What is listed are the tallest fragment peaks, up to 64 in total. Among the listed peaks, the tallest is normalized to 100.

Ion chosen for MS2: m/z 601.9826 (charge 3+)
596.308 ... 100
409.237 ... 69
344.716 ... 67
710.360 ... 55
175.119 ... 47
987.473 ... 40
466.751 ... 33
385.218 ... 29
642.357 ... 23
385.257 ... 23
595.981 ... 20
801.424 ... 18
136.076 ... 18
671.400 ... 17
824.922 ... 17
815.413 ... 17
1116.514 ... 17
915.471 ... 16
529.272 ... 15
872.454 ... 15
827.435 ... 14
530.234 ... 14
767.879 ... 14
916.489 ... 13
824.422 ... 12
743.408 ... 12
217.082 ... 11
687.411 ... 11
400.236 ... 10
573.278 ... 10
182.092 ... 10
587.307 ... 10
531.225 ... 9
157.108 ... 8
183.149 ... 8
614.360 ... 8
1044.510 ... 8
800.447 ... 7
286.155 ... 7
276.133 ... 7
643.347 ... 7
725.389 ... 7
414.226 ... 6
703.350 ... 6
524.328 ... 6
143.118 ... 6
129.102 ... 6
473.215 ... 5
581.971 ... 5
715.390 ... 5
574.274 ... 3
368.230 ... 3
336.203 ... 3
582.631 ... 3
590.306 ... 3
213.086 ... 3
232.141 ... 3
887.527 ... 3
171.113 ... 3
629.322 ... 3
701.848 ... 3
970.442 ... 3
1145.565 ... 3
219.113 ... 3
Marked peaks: y1-H2O (157.11); y1 (175.12); y5-NH3²⁺ (336.20); y5²⁺ (344.72); y3-NH3 (368.23); b3 (385.22); y3 (385.26); y6-H2O²⁺ (400.24); y6²⁺ (409.24); y7²⁺ (466.75); y4-NH3 (524.33); b5 (529.27); y9-NH3²⁺ (573.28); precursor-H2O³⁺ (595.98); precursor-NH3³⁺ (596.31); a6 (614.36); b6 (642.36); y5-NH3 (671.40); y12-NH3²⁺ (701.85); b7-H2O (725.39); b7 (743.41); y13²⁺ (767.88); y6-NH3 (800.45); b14²⁺ (815.41); y14²⁺ (824.42); y14²⁺+i (824.92); b8 (872.45); y7-NH3 (915.47); b9-NH3 (970.44); b9 (987.47); y8-NH3 (1044.51); b10 (1116.51); y9-NH3 (1145.57)
First choice: RLDGSLTEDEFRPLR
Estimated probability: 99%
Chemical formula: C77H126N24O26
Theoretical neutral mass: 1802.9275 Da
Mass error: -0.9 ppm
Protein: Nitrite/sulfite reductase, hemoprotein beta-component, ferrodoxin domain protein (Pden_0655, A1AZS3)
Position in protein: 26-40
Observed mass: 1802.926 Da

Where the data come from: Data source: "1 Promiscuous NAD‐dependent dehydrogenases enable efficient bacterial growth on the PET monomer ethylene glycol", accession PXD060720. Taxonomy: Paracoccus denitrificans SD1. Sample conditions: material: cells. Proteins were proteolysed with trypsin. Fragmentation by HCD; spectra measured on Orbitrap Exploris 480.